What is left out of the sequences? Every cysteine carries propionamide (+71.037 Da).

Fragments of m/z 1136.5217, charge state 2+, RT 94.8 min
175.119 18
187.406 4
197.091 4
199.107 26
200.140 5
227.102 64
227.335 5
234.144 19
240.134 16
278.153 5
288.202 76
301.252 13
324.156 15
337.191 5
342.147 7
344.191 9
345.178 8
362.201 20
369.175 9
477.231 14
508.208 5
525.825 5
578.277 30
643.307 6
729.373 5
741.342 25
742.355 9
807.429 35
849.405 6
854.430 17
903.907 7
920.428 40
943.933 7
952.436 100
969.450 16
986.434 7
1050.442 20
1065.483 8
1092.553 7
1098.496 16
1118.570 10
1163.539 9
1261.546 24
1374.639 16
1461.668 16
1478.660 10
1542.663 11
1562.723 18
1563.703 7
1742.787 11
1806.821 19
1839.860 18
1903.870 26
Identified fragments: none
Peptide call: no peptide assigned
Measured neutral mass: 2271.029 Da

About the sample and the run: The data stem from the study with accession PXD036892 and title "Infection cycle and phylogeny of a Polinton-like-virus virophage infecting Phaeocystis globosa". Sample conditions: method: Q Exactive HF. For digestion, trypsin was used. Which fragmentation method? HCD.